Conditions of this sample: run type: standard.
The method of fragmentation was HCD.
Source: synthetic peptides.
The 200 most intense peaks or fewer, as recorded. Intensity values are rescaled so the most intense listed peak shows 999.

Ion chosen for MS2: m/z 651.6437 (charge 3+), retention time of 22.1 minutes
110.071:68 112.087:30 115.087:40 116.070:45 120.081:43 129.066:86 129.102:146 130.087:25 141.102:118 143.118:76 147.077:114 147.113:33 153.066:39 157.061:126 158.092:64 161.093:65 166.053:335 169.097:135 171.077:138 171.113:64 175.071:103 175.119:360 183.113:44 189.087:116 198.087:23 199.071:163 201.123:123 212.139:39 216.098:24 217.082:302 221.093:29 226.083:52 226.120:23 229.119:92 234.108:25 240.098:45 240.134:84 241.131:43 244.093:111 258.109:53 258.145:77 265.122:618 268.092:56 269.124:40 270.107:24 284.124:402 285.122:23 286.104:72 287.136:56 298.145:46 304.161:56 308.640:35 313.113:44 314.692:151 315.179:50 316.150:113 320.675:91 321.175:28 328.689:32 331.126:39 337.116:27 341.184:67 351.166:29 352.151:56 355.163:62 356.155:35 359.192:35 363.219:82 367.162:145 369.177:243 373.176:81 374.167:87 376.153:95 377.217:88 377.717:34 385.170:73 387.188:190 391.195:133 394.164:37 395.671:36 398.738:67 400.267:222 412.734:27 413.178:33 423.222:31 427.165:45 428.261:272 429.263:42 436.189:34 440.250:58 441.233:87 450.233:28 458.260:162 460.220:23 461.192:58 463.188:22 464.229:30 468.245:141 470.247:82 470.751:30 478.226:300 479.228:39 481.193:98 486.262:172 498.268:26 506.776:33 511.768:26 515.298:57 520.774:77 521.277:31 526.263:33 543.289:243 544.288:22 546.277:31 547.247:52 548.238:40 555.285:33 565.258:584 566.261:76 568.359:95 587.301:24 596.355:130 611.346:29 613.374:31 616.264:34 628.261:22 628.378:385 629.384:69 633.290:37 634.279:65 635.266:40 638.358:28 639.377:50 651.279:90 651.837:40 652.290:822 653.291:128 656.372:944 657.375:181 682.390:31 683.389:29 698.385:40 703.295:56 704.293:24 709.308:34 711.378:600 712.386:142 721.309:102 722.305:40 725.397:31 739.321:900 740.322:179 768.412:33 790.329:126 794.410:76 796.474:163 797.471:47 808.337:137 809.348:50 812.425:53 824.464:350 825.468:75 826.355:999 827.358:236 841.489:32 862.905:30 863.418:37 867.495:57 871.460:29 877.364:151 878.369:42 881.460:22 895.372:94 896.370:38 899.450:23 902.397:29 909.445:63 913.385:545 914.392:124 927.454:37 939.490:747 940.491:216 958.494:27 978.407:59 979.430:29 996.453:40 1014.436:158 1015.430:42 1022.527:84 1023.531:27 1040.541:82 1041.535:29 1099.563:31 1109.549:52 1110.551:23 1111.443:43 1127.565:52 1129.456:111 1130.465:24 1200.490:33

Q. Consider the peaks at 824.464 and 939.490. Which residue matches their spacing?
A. Observed difference: 115.026. Matching residue: aspartate (D). Residue mass: 115.027.

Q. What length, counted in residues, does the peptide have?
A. It contains 19 residues.

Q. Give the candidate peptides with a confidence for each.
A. IDTRGLPADTSSSSSSSER - 99%

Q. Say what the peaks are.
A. 175.119 = y(1), 304.161 = y(2), 391.195 = y(3), 478.226 = y(4), 565.258 = y(5), 739.321 = y(7), 826.355 = y(8), 913.385 = y(9), 1014.436 = y(10), 1129.456 = y(11), 1200.490 = y(12), 862.905 = y(17) 2+, 229.119 = b(2), 543.289 = b(5), 656.372 = b(6), 328.689 = b(6) 2+, 377.217 = b(7) 2+, 824.464 = b(8), 412.734 = b(8) 2+, 939.490 = b(9), 470.247 = b(9) 2+, 1040.541 = b(10), 520.774 = b(10) 2+, 1127.565 = b(11), 158.092 = y(1)-NH3, 287.136 = y(2)-NH3, 374.167 = y(3)-NH3, 460.220 = y(4)-H2O, 547.247 = y(5)-H2O, 634.279 = y(6)-H2O, 635.266 = y(6)-NH3, 721.309 = y(7)-H2O, 808.337 = y(8)-H2O, 895.372 = y(9)-H2O, 1111.443 = y(11)-H2O, 526.263 = b(5)-NH3, 638.358 = b(6)-H2O, 1022.527 = b(10)-H2O, 511.768 = b(10)-H2O 2+, 1109.549 = b(11)-H2O, 555.285 = b(11)-H2O 2+, 201.123 = a(2), 628.378 = a(6), 796.474 = a(8), 141.102 = int. PA-CO, 143.118 = int. GL-CO, 147.077 = int. SS-CO, 157.061 = int. SS-H2O, 161.093 = int. TS-CO, 169.097 = int. PA, 171.077 = int. TS-H2O, 171.113 = int. GL, 175.071 = int. SS, 189.087 = int. TS, 199.071 = int. DT-H2O, 217.082 = int. DT, 284.124 = int. PAD, 315.179 = int. TRG, 385.170 = int. PADT, 428.261 = int. TRGL, 112.087 = imm(R-NH3), 377.717 = b(7) 2+ M+1, 429.263 = int. TRGL M+1, 470.751 = b(9) 2+ M+1, 479.228 = y(4) M+1, 521.277 = b(10) 2+ M+1, 544.288 = b(5) M+1, 566.261 = y(5) M+1, 629.384 = a(6) M+1, 657.375 = b(6) M+1, 740.322 = y(7) M+1, 797.471 = a(8) M+1, 825.468 = b(8) M+1, 827.358 = y(8) M+1, 896.370 = y(9)-H2O M+1, 914.392 = y(9) M+1, 940.491 = b(9) M+1, 1023.531 = b(10)-H2O M+1, 1110.551 = b(11)-H2O M+1, 1130.465 = y(11) M+1

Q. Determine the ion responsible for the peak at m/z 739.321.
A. m/z 739.321 is labelled y(7), which refers to the last 7 residues (SSSSSER), charge 1+.

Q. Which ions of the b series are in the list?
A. b2, b5, b6, b7, b8, b9, b10 and b11.